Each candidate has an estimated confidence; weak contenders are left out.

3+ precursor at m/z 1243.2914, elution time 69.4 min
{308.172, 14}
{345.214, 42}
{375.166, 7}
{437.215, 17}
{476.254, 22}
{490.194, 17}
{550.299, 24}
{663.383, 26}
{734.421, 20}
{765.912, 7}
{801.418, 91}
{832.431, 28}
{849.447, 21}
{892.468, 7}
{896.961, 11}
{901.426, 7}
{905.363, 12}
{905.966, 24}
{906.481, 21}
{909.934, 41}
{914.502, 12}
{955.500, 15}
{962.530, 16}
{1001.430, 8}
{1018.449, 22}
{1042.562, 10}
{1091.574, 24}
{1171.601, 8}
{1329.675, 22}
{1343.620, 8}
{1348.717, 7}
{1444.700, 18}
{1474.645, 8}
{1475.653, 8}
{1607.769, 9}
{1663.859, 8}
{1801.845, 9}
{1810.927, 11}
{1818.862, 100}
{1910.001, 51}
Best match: VAHELLADLEKETVDFVPNYDGTEQIPEVMPTK
Reliability: 0.99
Lower-ranked matches: none close
Calculated mass: 3726.8339 Da
Explained intensity: 91%
Observed mass: 3726.852 Da
Peak labels:
y16	1818.862
y7	801.418
b17	1910.001
y3	345.214
y16++	909.934
b15++	832.431
b6	663.383
b5	550.299
b10	1091.574
b16++	905.966
y12	1329.675
y4	476.254
b16++ M+1	906.481
b8	849.447
b7	734.421
y13	1444.700
b4	437.215
internal PNYD	490.194
b9	962.530
b17++	955.500
b3	308.172
y8	914.502
b16-H2O++	896.961
b16	1810.927
y9	1042.562
y16-NH3	1801.845
y14	1607.769
b15	1663.859
y10	1171.601
y16-NH3++	901.426
b12	1348.717
internal PNY	375.166
b14-H2O++	765.912

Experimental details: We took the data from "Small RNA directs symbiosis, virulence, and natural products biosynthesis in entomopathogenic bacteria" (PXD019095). The material is from Photorhabdus laumondii. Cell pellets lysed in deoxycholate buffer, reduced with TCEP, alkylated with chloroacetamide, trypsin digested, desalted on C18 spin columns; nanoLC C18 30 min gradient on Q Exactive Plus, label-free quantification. Enzyme used for proteolysis: trypsin.